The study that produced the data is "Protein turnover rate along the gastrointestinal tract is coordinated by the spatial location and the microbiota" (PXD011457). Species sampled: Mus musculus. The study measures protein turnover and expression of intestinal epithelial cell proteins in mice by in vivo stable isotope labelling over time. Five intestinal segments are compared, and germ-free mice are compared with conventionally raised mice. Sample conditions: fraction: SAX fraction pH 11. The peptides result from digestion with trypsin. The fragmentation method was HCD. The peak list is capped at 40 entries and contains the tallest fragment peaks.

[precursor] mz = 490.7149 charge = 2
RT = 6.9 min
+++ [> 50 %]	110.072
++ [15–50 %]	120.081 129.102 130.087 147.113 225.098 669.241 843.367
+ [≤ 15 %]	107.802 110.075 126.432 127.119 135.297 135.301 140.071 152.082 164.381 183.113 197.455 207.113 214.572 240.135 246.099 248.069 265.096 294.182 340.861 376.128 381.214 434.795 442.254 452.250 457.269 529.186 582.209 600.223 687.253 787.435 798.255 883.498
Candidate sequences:
#1 HSC(cam)SGASFK: very strong
Modified residues: carbamidomethylation on C3; Molecular formula: C40H61N13O14S; Share of listed intensity explained: 81%; Backbone bonds with an ion: 6 of 8; Protein: Mineralocorticoid receptor (Nr3c2, Q8VII8); Taxon: Mus musculus; Observed mass: 979.415 Da; Order not fixed by the main ion series: C3-G5
Ion assignments:
  110.072 immonium H
  129.102 y1-H2O
  120.081 immonium F
  130.087 y1-NH3
  147.113 y1
  225.098 b2
  669.241 b7-H2O
  843.367 y8
  294.182 y2
  600.223 b6
  452.250 y4
  376.128 int. C(cam)SGA
  687.253 b7
  529.186 b5
  248.069 int. SC(cam)
  381.214 y3
  582.209 b6-H2O
  265.096 b5++